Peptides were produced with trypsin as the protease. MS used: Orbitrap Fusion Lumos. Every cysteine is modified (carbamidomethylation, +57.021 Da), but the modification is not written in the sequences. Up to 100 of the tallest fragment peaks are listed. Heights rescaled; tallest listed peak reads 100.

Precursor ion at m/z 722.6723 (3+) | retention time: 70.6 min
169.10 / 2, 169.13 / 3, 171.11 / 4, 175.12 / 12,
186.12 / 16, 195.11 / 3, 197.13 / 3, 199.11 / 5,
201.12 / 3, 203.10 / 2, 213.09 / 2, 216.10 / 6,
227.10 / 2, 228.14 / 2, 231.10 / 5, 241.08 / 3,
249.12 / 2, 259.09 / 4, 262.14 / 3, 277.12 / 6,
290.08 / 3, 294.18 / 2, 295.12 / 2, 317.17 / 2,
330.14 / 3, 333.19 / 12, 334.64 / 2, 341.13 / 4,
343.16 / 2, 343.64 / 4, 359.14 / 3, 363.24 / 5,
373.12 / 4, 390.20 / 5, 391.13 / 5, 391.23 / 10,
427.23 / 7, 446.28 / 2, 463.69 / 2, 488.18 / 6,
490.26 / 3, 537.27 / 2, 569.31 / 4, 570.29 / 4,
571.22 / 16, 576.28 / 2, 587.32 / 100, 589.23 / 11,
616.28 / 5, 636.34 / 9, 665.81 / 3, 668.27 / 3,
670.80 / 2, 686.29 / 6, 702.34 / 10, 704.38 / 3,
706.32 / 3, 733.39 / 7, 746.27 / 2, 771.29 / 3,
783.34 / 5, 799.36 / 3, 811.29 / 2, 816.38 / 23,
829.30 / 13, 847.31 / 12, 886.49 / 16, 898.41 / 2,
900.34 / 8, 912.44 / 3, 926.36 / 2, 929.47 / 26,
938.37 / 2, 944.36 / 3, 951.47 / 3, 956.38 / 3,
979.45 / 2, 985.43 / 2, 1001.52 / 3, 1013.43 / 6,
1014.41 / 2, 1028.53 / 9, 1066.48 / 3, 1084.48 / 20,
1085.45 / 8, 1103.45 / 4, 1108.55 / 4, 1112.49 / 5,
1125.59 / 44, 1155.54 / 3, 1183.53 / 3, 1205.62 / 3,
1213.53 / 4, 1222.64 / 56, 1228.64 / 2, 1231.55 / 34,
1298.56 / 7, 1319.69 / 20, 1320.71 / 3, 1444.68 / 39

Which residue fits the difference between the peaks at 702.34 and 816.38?
For a gap of 114.04, the match is asparagine (N), with residue mass 114.04.

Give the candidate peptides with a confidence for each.
1. EEPTCETPPPVLNDPTVDR | firm, 99%

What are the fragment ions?
internal-PV-CO (169.13); internal-PT-CO (171.11); y1 (175.12); y3^2+ (195.11); internal-PV (197.13); internal-PT (199.11); internal-TV (201.12); internal-DP (213.09); internal-EP (227.10); internal-LN (228.14); a2 (231.10); b2-H2O (241.08); b2 (259.09); internal-CE (290.08); internal-PPV (294.18); internal-PTC-H2O (341.13); y6-NH3^2+ (343.16); internal-PTC (359.14); internal-TCE-H2O (373.12); internal-TCE (391.13); internal-PPPV (391.23); internal-EPTC (488.18); y4 (490.26); y5-H2O (569.31); y5-NH3 (570.29); y5 (587.32); internal-PTCET (589.23); internal-PPVLND (636.34); internal-PTCETP (686.29); y6 (702.34); b6 (746.27); y7-NH3 (799.36); y7 (816.38); b7-H2O (829.30); b7 (847.31); y8-NH3 (912.44); b8-H2O (926.36); y8 (929.47); b8 (944.36); y9 (1028.53); y10-NH3 (1108.55); y10 (1125.59); y11-NH3 (1205.62); y11 (1222.64); y12 (1319.69)

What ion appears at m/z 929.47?
m/z 929.47 = y8; the last 8 residues (LNDPTVDR), charge 1+.